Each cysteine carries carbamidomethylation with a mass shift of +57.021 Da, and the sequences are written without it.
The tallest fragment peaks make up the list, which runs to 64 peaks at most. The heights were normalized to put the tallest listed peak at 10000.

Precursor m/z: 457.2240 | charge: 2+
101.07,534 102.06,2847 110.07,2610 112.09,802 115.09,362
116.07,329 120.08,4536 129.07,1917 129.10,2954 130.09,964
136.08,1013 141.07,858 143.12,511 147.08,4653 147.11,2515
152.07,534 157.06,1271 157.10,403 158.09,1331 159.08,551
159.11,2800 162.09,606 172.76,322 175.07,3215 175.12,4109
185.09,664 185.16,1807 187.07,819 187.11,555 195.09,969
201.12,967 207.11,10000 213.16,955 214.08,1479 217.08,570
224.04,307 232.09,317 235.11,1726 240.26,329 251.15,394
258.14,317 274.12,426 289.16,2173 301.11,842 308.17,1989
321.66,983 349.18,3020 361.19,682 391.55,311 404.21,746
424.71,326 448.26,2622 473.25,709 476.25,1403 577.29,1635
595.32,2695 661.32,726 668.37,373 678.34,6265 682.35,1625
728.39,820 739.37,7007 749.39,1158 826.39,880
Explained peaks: 112.09 (imm(R-NH3)), 120.08 (imm(F)), 147.08 (a(2)), 157.06 (b(2)-H2O), 158.09 (y(1)-NH3), 159.11 (int VS-CO), 175.07 (b(2)), 175.12 (y(1)), 187.11 (int VS), 207.11 (int SF-CO), 214.08 (b(3)-H2O), 232.09 (b(3)), 235.11 (int SF), 289.16 (y(5)-H2O^2), 301.11 (b(4)-H2O), 349.18 (y(3)), 361.19 (y(7)-H2O^2), 448.26 (y(4)), 595.32 (y(5)), 682.35 (y(6)), 739.37 (y(7))
Suggested sequence: SSGSFVSSR
Certainty: almost certain
Alternatives: nothing close
Mods: none
Formula: C37H60N12O15
Monoisotopic mass: 912.4301 Da
Mass error: +3.7 ppm
Share of listed intensity explained: 55%
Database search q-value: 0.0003
From protein: Si:dkeyp-113d7.4 protein (krt1-19e, Q1JQ08)
Taxon: Danio rerio
Cleavage: one end was not made by the enzyme
Order not shown by the fragments: none

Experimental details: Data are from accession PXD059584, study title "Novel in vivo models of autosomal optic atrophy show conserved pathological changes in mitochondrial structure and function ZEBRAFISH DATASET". Biological source: Danio rerio. 25 larval heads lysed in LYSE buffer with beads and sonication; iST kit (PreOmics) digestion; C18 nano-LC (Ultimate 3000 RSLCnano) on Q Exactive, HCD; MaxQuant label-free quantification. Enzyme: trypsin. Acquired on Q Exactive. Multiply charged fragments may be listed at their singly charged m/z, since the data were charge-deconvoluted.